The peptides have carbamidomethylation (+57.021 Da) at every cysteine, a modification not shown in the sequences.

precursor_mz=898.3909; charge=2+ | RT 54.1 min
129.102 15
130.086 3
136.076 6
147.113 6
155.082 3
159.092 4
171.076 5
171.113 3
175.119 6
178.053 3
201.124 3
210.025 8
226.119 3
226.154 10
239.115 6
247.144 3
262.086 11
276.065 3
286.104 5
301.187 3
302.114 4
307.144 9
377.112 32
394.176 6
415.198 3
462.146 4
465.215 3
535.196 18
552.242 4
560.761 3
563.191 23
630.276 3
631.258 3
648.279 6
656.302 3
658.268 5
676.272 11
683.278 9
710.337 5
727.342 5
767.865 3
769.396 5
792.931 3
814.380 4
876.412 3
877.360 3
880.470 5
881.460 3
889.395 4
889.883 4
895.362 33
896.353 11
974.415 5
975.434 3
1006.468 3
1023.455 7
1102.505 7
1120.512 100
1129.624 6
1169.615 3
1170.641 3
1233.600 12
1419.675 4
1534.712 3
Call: TCDWLPKPN(deam)MSASCK
ID confidence: 0.99
PTMs: deamidation on N9
Monoisotopic mass: 1794.7739 Da
Precursor error: -3.7 ppm
Explained intensity: 75%
Bonds covered: 12 of 14
Fragment assignments:
129.10 y1-18
130.09 y1-17
147.11 y1
159.09 imm(W)
226.15 int. PK
262.09 b2
276.07 int. CD
302.11 int. DW
307.14 y2
377.11 b3
394.18 y3
415.20 int. DWL
462.15 int. CDW
465.22 y4
535.20 a4
552.24 y5
560.76 y10^2
563.19 b4
648.28 a5
658.27 b5-18
676.27 b5
683.28 y6
710.34 y12^2
767.87 y13^2
877.36 y8-18
889.40 p-18^2
889.88 p-17^2
895.36 y8
1023.46 y9
1102.51 y10-18
1120.51 y10
1233.60 y11
1419.68 y12
1534.71 y13

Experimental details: The material is from Homo sapiens. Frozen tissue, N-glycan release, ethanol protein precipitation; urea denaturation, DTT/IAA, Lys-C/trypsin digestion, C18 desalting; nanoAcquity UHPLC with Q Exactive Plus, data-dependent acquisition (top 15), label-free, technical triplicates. Sample details: material: lung tissue; clinical group: lung adenocarcinoma tumor; method: nanoLC-MS/MS, Q Exactive Plus, data-dependent, label-free. The peptides come from proteins digested with trypsin. MS/MS fragmentation: HCD.